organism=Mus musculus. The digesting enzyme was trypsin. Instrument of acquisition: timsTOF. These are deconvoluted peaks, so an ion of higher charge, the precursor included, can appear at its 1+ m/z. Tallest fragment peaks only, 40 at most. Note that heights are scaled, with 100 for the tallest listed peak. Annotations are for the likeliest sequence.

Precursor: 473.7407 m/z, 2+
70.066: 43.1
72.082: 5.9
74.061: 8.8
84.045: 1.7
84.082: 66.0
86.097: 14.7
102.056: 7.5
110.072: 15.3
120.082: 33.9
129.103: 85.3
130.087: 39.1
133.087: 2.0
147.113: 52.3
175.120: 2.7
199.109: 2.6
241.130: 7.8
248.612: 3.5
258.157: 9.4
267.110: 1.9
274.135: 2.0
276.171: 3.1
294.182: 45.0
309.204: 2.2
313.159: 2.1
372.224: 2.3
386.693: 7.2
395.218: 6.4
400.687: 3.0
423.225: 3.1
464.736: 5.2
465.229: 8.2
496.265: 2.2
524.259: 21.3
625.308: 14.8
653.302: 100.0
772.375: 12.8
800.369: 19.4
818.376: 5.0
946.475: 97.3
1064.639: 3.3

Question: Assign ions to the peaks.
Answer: a1 = 74.06, imm(E-H2O) = 84.05, imm(K-NH3) = 84.08, imm(E) = 102.06, imm(H) = 110.07, imm(F) = 120.08, y1-H2O = 129.10, y1-NH3 = 130.09, y1 = 147.11, b2-NH3 = 241.13, b2 = 258.16, HE internal = 267.11, y2-H2O = 276.17, y2 = 294.18, b3 = 395.22, b6 2+ = 400.69, y3 = 423.23, p-H2O 2+ = 464.74, p-NH3 2+ = 465.23, a4 = 496.27, b4 = 524.26, a5 = 625.31, b5 = 653.30, a6 = 772.38, b6 = 800.37, p = 946.48

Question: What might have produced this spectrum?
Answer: TRHEEFK
ID confidence: 0.99
Other candidates: -

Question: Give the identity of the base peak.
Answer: The identity of the m/z 653.302 peak is b5: the first 5 residues (TRHEE), charge 1+.

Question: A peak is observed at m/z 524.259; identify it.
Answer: The ion observed at m/z 524.259 is b4. It represents the first 4 residues (TRHE), charge 1+.

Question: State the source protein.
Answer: Nucleobindin-2 (Nucb2, P81117), residues 172 to 178.

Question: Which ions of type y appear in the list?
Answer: y1, y2 and y3.